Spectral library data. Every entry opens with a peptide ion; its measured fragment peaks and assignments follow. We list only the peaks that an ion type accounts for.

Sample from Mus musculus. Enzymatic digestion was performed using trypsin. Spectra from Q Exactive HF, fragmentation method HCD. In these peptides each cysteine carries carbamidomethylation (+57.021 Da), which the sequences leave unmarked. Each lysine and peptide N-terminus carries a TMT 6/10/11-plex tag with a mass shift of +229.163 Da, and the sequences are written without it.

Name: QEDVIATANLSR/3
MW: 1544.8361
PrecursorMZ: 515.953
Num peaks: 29
102.055 2 immonium E
112.087 2 immonium R-NH3
145.097 5 int(AT-CO)
155.081 4 int(AT-H2O)
158.092 5 y1-NH3
173.092 5 int(AT)
175.119 16 y1
186.087 3 int(AN)
200.139 2 int(NL-CO)
228.134 2 int(NL)
230.170 10 whole tag
245.124 4 y2-NH3
262.151 4 y2
287.135 3 int(TAN)
330.233 2 a1
358.228 8 b1
375.235 3 y3
472.251 4 y4-NH3
487.271 9 b2
489.278 10 y4
560.315 11 y5
602.298 100 b3
661.363 16 y6
673.372 6 a4
701.366 37 b4
714.389 7 y7-H2O
732.400 21 y7
814.450 6 b5
845.484 3 y8
Match confidence: very high, 99%

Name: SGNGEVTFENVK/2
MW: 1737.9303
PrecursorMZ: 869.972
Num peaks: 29
120.081 6 immonium F
230.170 100 whole tag
289.207 9 a1
317.202 18 b1
374.223 9 b2
376.275 51 y1
460.272 6 a3
475.344 18 y2
488.266 17 b3
545.287 10 b4
589.387 26 y3
646.335 22 a5
674.331 63 b5
718.430 14 y4
745.404 9 a6
773.399 29 b6
856.436 9 b7-H2O
860.966 9 precursor-H2O^2+
861.460 11 precursor-NH3^2+
865.497 17 y5
874.446 23 b7
966.545 24 y6
993.517 6 a8
1021.514 12 b8
1065.612 10 y7
1150.557 22 b9
1251.676 6 y9
1264.600 21 b10
1363.669 7 b11
Match confidence: very high, 99%